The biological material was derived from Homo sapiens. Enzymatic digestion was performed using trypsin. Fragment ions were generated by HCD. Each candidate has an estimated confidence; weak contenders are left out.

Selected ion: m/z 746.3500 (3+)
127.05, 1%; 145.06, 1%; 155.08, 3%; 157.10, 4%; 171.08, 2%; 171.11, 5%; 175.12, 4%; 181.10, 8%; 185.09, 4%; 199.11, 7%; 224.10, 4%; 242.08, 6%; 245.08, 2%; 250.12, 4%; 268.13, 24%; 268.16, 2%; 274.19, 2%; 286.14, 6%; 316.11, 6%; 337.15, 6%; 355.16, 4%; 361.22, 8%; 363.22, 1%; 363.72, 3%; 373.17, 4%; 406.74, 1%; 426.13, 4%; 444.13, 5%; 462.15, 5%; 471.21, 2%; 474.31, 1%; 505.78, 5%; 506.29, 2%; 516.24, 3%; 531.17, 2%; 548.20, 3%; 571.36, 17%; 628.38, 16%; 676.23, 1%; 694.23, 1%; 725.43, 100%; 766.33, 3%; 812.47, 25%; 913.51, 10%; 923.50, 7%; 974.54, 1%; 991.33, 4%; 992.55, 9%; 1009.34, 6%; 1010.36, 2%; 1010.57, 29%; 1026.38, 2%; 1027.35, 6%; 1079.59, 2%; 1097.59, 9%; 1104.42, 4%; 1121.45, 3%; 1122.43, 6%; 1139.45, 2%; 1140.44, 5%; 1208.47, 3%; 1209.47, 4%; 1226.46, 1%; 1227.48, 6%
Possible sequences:
1) GSDN[Deamidated]SSYDEALSPTSPGPLSVR (prob. 90%)
Monoisotopic mass: 2236.0132 Da; Mass error: +6.7 ppm; Bonds covered: 14 of 21; Source protein: Polyhomeotic-like protein 1 (PHC1, P78364); Protein's organism: Homo sapiens; Stretches of unproven order: G1-S2, D3-S5, S6-A10
Fragment matches: 725.43 y(7)+ | 1010.57 y(10)+ | 812.47 y(8)+ | 268.13 internal-SPT-H2O | 571.36 y(5)+ | 628.38 y(6)+ | 913.51 y(9)+ | 992.55 y(10)-H2O+ | 1097.59 y(11)+ | 181.10 internal-PT-H2O | 361.22 y(3)+ | 199.11 internal-PT | 1009.34 b(10)-H2O+ | 286.14 internal-SPT | 1227.48 b(12)+ | 1122.43 b(11)-H2O+ | 1027.35 b(10)+ | 242.08 b(3)-H2O+ | 316.11 internal-DEA | 505.78 y(10)++ | 444.13 b(5)-H2O+ | 171.11 internal-PT-CO | 462.15 b(5)+ | 1140.44 b(11)+ | 373.17 internal-SPTS | 175.12 y(1)+ | 1209.47 b(12)-H2O+ | 185.09 internal-SP | 157.10 internal-SP-CO | 155.08 internal-PG | 1079.59 y(11)-H2O+ | 274.19 y(2)+ | 245.08 internal-DE | 531.17 b(6)-H2O+ | 474.31 y(4)+ | 363.22 y(7)++ | 406.74 y(8)++ | 145.06 b(2)+ | 127.05 b(2)-H2O+ | 694.23 b(7)-H2O+